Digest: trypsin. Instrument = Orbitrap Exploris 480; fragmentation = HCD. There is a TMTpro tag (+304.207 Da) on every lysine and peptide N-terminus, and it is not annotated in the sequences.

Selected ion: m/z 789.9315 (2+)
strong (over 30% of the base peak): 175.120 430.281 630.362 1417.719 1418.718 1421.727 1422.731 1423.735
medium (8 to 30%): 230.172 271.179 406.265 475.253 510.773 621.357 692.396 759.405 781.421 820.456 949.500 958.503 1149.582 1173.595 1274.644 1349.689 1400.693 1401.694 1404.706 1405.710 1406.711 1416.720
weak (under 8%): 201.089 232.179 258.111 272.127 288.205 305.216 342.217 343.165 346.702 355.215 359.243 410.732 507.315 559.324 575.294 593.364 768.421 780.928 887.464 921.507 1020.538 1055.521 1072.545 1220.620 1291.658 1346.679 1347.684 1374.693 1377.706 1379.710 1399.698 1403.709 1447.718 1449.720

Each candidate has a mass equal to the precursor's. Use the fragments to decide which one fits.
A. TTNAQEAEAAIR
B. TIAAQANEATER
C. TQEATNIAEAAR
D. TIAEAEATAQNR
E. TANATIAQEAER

TTNAQEAEAAIR, labeled A.

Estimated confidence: 99%
Peaks accounted for: y1 = 175.120 | y2 = 288.205 | y3 = 359.243 | y4 = 430.281 | y5 = 559.324 | y6 = 630.362 | y7 = 759.405 | y8 = 887.464 | y9 = 958.503 | y10 = 1072.545 | y11 = 1173.595 | b1 = 406.265 | b2 = 507.315 | b3 = 621.357 | b4 = 692.396 | b5 = 820.456 | b6 = 949.500 | b7 = 1020.538 | b8 = 1149.582 | b9 = 1220.620 | b10 = 1291.658 | y2-NH3 = 271.179 | y3-NH3 = 342.217 | y10-NH3 = 1055.521 | a3 = 593.364 | a6 = 921.507 | precursor-H2O 2+ = 780.928 | precursor-NH3 2+ = 781.421 | internal AEA = 272.127 | internal AEAA = 343.165 | whole tag = 305.216